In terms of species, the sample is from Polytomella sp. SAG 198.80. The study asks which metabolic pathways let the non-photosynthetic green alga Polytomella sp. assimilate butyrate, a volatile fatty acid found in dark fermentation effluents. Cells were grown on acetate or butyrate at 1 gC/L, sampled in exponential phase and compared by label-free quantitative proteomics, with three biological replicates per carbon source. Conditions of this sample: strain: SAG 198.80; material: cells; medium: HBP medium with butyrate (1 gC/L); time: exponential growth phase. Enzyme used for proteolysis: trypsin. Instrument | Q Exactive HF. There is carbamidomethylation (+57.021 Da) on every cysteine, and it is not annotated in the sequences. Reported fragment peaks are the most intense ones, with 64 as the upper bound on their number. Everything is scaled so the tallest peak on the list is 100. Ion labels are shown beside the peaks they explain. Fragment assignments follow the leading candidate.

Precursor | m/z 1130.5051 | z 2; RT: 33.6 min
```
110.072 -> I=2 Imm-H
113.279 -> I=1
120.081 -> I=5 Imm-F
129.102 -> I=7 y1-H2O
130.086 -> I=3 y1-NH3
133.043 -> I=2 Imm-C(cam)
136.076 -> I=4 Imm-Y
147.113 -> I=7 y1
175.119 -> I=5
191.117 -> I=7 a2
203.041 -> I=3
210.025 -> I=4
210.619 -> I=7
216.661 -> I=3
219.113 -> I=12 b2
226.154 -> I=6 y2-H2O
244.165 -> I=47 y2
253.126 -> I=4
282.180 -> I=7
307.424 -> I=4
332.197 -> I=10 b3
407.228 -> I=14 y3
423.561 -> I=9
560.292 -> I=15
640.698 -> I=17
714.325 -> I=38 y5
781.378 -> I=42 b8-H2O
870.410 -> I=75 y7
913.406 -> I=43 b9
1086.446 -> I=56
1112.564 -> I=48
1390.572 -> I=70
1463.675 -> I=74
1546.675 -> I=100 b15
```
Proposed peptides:
1. AFIEGGSHNTNFDGVCFYPK (90%)
Chemical formula: C102H142N26O31S; Theoretical neutral mass: 2259.0055 Da; Error: -4.4 ppm; Explained intensity: 56%; Cleavages seen: 8 of 19; Source protein: FAD-binding domain-containing protein (PPAR00522_LOCUS5801, A0A7S0UUD0); Location: 242-261; Measured neutral mass: 2258.996 Da